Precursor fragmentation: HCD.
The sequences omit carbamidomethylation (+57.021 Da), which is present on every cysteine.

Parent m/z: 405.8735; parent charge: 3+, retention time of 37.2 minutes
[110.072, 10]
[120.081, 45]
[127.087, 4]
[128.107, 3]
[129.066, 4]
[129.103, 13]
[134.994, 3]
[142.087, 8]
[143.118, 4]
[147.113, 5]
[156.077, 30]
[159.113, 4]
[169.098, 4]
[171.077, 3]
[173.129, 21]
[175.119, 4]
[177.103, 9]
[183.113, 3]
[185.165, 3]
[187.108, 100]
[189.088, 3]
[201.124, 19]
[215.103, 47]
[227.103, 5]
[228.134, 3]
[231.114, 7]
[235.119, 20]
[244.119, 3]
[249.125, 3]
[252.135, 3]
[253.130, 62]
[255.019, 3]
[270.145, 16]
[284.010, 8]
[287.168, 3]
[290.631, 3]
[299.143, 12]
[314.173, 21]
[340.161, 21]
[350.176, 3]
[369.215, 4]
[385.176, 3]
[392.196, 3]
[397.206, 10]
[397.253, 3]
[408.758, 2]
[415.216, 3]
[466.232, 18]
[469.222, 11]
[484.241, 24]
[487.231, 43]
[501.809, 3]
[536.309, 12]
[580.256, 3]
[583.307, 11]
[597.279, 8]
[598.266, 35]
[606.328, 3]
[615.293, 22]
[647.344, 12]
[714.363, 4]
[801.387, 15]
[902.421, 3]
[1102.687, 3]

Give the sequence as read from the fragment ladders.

The neutral mass is 1214.599 Da for the 3+ precursor at m/z 405.8735.

For the y series, read from the C-terminus and start from water plus a proton (19.018):
y1 156.077: +137.059 = H
y2 253.130: +97.053 = P
y3 340.161: +87.031 = S
y4 487.231: +147.070 = F
y5 615.293: +128.062 = Q
y6 714.363: +99.070 = V
y7 801.387: +87.024 = S
y8 902.421: +101.034 = T
Last y -> MH+ (whole peptide): 313.18 = an unassigned stretch

b series, read from the N-terminus, beginning at a proton (1.007):
b2 215.103: +214.096 = tentatively D + V, order unknown
b3 314.173: +99.070 = V
b4 415.216: +101.043 = T

These steps get as far as <gap 214.096>VTSVQFSPH, leaving the gaps open.

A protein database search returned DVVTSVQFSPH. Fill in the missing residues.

- DV: calculated 214.095, observed 214.096
Whole peptide: calculated 1214.593 Da, measured 1214.599.

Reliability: 99%
Fragment ions:
- 110.072: H immonium
- 120.081: F immonium
- 156.077: y1
- 171.077: internal TS-H2O
- 173.129: internal VT-CO
- 183.113: internal VT-H2O
- 187.108: a2
- 189.088: internal TS
- 201.124: internal VT
- 215.103: b2
- 228.134: internal VQ
- 235.119: y2-H2O
- 244.119: y4++
- 253.130: y2
- 299.143: y5-H2O++
- 314.173: b3
- 340.161: y3
- 392.196: y7-H2O++
- 397.206: b4-H2O
- 415.216: b4
- 469.222: y4-H2O
- 484.241: b5-H2O
- 487.231: y4
- 583.307: b6-H2O
- 597.279: y5-H2O
- 598.266: y5-NH3
- 615.293: y5
- 714.363: y6
- 801.387: y7
- 902.421: y8